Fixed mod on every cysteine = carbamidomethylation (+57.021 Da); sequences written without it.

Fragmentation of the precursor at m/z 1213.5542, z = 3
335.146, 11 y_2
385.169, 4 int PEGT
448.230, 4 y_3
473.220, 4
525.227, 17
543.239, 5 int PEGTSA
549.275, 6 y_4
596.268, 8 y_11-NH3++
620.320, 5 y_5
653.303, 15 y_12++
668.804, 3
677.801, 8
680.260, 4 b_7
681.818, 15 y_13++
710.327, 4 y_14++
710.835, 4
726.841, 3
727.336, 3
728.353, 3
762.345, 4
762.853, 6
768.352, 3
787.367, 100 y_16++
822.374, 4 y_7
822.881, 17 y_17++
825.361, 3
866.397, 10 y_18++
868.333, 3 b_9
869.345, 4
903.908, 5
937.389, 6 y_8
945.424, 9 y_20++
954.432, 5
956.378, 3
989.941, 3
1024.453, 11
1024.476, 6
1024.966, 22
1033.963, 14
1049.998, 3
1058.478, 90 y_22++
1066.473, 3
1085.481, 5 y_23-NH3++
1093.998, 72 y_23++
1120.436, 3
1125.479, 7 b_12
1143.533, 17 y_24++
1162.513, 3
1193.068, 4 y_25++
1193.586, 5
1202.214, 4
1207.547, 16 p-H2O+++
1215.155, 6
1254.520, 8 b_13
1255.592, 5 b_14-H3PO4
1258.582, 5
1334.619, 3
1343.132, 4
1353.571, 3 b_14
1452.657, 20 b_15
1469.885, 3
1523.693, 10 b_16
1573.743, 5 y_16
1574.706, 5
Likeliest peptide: LAS[Phospho]PSGSTSSGLEVVAPEGTSAPGGGPGTLDDSATICR [60%]; or LASPS[Phospho]GSTSSGLEVVAPEGTSAPGGGPGTLDDSATICR [20%]; or LASPSGS[Phospho]TSSGLEVVAPEGTSAPGGGPGTLDDSATICR [15%]
Same sequence; the site is what is uncertain.
Source protein: Transcription intermediary factor 1-beta (TRIM28, Q13263)
Residues: 592-629
Taxon: Homo sapiens
Neutral mass: 3637.641 Da

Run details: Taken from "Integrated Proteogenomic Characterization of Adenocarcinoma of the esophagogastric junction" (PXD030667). organism=Homo sapiens. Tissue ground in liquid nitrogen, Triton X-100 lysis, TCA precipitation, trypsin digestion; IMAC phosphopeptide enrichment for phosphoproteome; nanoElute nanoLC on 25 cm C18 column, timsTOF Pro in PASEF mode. For digestion, trypsin was used.